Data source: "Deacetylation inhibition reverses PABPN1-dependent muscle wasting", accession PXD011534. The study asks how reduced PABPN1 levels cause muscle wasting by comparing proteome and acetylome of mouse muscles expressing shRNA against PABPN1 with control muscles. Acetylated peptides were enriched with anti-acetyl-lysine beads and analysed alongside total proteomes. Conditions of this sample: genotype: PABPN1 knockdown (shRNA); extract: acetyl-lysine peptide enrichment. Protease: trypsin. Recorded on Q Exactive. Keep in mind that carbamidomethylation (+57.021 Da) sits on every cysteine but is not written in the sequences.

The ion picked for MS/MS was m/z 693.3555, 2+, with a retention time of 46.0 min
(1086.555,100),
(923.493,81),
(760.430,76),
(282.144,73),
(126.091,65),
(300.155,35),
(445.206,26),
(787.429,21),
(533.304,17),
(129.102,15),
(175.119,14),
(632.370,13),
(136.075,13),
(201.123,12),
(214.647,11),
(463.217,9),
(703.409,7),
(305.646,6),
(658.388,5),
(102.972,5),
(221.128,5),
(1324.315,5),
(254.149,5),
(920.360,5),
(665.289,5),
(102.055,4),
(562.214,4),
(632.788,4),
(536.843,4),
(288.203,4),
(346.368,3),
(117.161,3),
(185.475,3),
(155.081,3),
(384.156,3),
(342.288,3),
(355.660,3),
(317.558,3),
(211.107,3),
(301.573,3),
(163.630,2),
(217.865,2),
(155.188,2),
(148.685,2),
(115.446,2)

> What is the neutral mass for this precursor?
Take the m/z, subtract 1.00728, multiply what remains by 2, and you get 1384.696 Da.

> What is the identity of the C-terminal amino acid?
Arginine, R.

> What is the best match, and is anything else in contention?
1. EK(+42.01)YYGAVGSTLR (0.98)

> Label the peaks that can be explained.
{"102.055": "a1", "126.091": "K(ac)-NH3 immonium", "136.075": "Y immonium", "175.119": "y1", "282.144": "b2-H2O", "288.203": "y2", "300.155": "b2", "384.156": "YYG internal", "445.206": "b3-H2O", "463.217": "b3", "533.304": "y5", "632.370": "y6", "665.289": "b5-H2O", "703.409": "y7", "760.430": "y8", "923.493": "y9", "1086.555": "y10"}

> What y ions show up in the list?
y1, y2, y5, y6, y7, y8, y9 and y10.

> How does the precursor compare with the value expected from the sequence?
We calculate m/z 693.3566, so the error is -1.6 ppm.

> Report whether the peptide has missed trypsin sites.
No, none.